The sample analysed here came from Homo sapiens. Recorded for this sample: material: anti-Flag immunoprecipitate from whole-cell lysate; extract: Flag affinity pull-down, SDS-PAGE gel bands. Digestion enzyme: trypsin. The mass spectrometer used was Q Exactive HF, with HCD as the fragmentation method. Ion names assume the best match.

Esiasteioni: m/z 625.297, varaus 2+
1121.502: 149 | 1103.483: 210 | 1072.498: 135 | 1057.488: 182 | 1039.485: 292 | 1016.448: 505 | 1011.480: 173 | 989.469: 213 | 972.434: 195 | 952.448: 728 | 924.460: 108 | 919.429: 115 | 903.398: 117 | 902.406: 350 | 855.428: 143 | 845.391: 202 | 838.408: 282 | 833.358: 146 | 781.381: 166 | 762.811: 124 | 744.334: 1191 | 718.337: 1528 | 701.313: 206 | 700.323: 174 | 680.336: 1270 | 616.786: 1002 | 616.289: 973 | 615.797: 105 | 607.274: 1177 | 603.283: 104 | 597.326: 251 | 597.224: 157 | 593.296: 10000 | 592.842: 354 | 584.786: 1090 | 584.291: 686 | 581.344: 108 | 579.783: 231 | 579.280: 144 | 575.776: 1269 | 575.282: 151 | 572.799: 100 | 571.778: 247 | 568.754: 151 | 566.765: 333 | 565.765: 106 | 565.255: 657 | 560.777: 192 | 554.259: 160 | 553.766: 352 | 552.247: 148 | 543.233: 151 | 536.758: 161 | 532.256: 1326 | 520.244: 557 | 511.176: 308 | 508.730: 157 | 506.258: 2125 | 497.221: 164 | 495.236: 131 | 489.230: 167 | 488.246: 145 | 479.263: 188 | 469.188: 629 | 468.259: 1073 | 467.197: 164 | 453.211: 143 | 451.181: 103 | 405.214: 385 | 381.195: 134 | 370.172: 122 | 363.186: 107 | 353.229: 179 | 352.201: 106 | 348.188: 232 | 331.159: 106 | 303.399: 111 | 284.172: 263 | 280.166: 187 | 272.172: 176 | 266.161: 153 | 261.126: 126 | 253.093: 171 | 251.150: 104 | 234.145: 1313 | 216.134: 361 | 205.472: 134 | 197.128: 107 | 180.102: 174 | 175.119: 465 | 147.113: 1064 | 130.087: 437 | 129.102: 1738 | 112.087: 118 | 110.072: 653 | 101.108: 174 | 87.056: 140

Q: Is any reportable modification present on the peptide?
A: Yes, namely oxidation on M2.

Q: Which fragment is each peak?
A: [(147.113, "y1 +K"), (234.145, "y2 +S"), (348.188, "y3 +N"), (405.214, "y4 +G"), (506.258, "y5 +T"), (718.337, "y7 +PD"), (833.358, "y8 +D"), (989.469, "y9 +R"), (495.236, "y9++"), (568.754, "y10++ +M[Oxidation]"), (261.126, "b2 +IM[Oxidation]"), (532.256, "b4 +RD"), (744.334, "b6 +PD"), (845.391, "b7 +T"), (902.406, "b8 +G"), (1016.448, "b9 +N"), (508.730, "b9++"), (1103.483, "b10 +S"), (552.247, "b10++"), (129.102, "y1-H2O"), (130.087, "y1-NH3"), (216.134, "y2-H2O"), (331.159, "y3-NH3"), (488.246, "y5-H2O"), (489.230, "y5-NH3"), (700.323, "y7-H2O"), (701.313, "y7-NH3"), (972.434, "y9-NH3"), (1072.498, "y10-CH4SO"), (536.758, "y10-CH4SO++"), (197.128, "b2-CH4SO"), (353.229, "b3-CH4SO"), (468.259, "b4-CH4SO"), (680.336, "b6-CH4SO"), (781.381, "b7-CH4SO"), (838.408, "b8-CH4SO"), (952.448, "b9-CH4SO"), (1039.485, "b10-CH4SO"), (543.233, "b10-H2O++"), (593.296, "prec-CH4SO++"), (616.289, "prec-H2O++"), (616.786, "prec-NH3++"), (87.056, "Imm-N"), (101.108, "Imm-K"), (112.087, "Imm-R-NH3")]

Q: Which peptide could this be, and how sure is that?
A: IM[Oxidation]RDPDTGNSK - 0.99

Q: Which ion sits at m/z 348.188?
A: For m/z 348.188, the assignment is y3: the last 3 residues (NSK), charge 1+.

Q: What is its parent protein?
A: Splicing factor 3B subunit 4 (SF3B4, Q15427), residues 132 to 142.